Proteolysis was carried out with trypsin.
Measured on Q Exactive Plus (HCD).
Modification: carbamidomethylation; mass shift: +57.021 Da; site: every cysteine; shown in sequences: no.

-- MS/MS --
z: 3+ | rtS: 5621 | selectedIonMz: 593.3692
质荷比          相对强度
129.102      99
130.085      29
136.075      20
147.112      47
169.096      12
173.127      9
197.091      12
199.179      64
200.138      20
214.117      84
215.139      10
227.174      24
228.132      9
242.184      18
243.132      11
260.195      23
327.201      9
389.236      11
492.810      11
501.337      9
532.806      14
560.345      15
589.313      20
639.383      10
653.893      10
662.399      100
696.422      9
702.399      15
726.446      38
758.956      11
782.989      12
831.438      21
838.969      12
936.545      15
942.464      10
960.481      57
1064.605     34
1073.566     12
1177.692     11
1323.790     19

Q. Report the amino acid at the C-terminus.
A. Lysine (K)

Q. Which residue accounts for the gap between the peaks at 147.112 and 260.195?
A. Gap 113.083: leucine or isoleucine (L/I), residue mass 113.084.

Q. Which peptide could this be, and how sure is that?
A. VNIKPLEDRVLIQIK
Estimated confidence: 0.99

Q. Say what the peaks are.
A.
129.10  y1-H2O
130.09  y1-NH3
147.11  y1
197.09  b2-NH3
199.18  internal LI-CO
200.14  internal NI-CO
214.12  b2
215.14  internal LE-CO
227.17  internal LI
228.13  internal NI
242.18  y2-H2O
243.13  internal LE
260.20  y2
327.20  b3
492.81  y8++
501.34  y4
560.35  y14+++
639.38  b11++
662.40  y11++
726.45  y12++
782.99  y13++
1323.79  y11